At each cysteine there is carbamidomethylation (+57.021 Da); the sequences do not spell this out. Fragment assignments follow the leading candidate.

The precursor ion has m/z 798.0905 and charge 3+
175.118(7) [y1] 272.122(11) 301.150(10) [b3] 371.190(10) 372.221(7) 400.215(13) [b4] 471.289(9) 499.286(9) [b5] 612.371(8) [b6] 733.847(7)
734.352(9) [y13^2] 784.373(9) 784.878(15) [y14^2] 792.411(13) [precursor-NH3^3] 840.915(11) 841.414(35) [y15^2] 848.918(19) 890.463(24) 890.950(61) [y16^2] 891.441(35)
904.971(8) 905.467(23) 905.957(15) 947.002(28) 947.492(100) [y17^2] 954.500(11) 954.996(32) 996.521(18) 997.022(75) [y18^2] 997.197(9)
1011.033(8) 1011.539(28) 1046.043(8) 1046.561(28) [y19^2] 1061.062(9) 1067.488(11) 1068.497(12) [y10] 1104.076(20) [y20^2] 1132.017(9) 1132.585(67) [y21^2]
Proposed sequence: KGDVVIVLTGWRPGSGFTN[Deamidated]TMR (confidence 75%)
Measured neutral mass: 2391.250 Da

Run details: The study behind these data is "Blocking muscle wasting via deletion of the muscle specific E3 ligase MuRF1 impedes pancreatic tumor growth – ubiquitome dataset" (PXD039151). The sample was prepared from Mus musculus. Tibialis anterior muscles pooled per group (3-6 mice), proteins extracted and trypsin digested, diGly (K-ε-GG) peptides enriched with the PTMScan Ubiquitin Remnant Motif kit, LC-MS/MS on Orbitrap Fusion Lumos. Sample conditions: material: tibialis anterior muscle (pooled); extract: diGly (K-ε-GG) ubiquitin remnant peptide enrichment. Proteins were subjected to digestion with trypsin. The fragmentation method was HCD, and the measurements were made on Orbitrap Fusion Lumos.